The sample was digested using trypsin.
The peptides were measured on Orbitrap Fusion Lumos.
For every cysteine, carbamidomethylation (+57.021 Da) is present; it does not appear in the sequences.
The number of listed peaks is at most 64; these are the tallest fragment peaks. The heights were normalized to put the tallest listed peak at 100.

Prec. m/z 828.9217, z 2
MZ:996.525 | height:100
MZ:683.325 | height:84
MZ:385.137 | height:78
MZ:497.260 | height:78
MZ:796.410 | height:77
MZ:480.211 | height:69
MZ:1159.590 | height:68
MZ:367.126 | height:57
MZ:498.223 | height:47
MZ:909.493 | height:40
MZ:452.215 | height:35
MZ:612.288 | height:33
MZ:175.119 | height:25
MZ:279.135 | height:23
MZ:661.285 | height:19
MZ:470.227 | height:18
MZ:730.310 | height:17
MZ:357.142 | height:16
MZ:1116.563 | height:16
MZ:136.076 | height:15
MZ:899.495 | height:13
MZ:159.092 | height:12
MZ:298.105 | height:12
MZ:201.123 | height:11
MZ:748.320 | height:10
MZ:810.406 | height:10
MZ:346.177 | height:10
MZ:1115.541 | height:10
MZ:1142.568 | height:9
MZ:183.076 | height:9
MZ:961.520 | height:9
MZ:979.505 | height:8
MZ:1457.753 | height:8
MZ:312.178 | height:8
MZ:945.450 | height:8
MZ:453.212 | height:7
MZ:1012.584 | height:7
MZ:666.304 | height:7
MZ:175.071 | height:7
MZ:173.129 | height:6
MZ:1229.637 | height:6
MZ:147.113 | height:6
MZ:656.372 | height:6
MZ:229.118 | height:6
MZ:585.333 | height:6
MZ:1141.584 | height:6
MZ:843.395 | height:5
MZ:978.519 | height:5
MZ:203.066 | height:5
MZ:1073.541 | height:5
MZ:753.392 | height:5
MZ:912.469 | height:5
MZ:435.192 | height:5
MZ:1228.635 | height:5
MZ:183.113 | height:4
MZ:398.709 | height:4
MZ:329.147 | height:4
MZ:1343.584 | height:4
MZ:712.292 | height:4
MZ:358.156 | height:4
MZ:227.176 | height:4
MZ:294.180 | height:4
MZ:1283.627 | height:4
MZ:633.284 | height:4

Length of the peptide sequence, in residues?
Residue count: 15.

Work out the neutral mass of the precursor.
1655.829 Da, the result of (m/z minus 1.00728) times 2.

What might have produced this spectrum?
QANSLFSLIADGQHR (0.90)

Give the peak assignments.
175.12	y1
312.18	y2
497.26	y4
612.29	y5
683.33	y6
796.41	y7
398.71	y7 2+
909.49	y8
996.53	y9
1457.75	y13
666.30	y6-NH3
978.52	y9-H2O
979.51	y9-NH3
183.08	b2-NH3
173.13	internal SL-CO
183.11	internal SL-H2O
201.12	internal SL
227.18	internal LI